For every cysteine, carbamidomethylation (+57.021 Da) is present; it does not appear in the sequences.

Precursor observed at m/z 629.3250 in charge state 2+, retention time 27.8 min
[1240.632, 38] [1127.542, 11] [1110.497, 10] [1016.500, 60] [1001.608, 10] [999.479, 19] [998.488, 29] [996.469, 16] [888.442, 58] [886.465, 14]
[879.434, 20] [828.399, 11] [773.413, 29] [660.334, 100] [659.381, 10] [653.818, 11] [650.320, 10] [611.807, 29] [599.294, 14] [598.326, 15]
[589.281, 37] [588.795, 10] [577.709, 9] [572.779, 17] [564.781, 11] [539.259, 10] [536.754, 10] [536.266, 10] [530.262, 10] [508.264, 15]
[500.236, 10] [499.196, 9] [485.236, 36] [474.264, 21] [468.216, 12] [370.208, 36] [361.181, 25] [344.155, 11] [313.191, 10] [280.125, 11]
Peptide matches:
#1 LQQDIADIADR - 0.99
Formula: C52H88N16O20
Monoisotopic mass: 1256.6361 Da
Explained intensity: 59%
Protein: M23ase beta-sheet core domain-containing protein (BruAb1_1817, Q57B52)
Protein positions: 99-109
Protein's organism: Brucella abortus
Precursor neutral mass: 1256.635 Da
Annotation:
mz,ion
361.181,y3
474.264,y4
660.334,y6
773.413,y7
888.442,y8
1016.500,y9
572.779,y10 2+
370.208,b3
485.236,b4
598.326,b5
344.155,y3-NH3
998.488,y9-H2O
999.479,y9-NH3
500.236,y9-NH3 2+
1127.542,y10-NH3
468.216,b4-NH3

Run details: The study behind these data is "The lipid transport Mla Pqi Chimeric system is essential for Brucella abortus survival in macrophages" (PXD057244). The sample was sourced from Brucella abortus. Recorded for this sample: material: cell lysate; extract: Strep-tag affinity pull-down of MpcA (MagStrep XT beads). The protease used was trypsin. Instrument for these spectra: timsTOF Pro.